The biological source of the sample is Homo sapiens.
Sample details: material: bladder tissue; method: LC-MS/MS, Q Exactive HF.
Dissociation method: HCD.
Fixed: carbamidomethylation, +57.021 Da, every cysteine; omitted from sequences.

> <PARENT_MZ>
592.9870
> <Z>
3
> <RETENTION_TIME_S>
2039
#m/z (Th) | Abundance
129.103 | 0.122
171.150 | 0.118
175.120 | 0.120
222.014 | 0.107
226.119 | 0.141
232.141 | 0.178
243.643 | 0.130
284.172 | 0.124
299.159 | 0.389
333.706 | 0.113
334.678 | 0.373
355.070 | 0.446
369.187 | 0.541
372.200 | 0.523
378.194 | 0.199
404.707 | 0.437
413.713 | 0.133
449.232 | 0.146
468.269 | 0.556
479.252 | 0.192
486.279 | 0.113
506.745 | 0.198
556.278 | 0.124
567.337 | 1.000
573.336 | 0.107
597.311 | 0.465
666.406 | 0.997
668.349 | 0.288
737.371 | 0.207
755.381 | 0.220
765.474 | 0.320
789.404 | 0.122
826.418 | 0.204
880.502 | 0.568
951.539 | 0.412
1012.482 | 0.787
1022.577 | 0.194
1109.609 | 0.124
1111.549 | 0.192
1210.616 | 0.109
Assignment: [+43.0058]-LSGAPQASAADVVVVHGR
Reliability: 0.90
PTMs: carbamylation on the N-terminus
Formula: C75H125N25O25
Monoisotopic mass: 1775.9278 Da
Precursor mass error: +6.4 ppm
Bonds covered: 10 of 17
Protein: 3-ketoacyl-CoA thiolase, peroxisomal (ACAA1, P09110)
Protein positions: 27-44
Organism: Homo sapiens
Peaks accounted for: 129.103: a1, 175.120: y1, 226.119: b2-H2O, 232.141: y2, 284.172: y5 2+, 333.706: y6 2+, 468.269: y4, 567.337: y5, 666.406: y6, 765.474: y7, 880.502: y8, 951.539: y9, 1022.577: y10, 1109.609: y11, 1111.549: b12, 1210.616: b13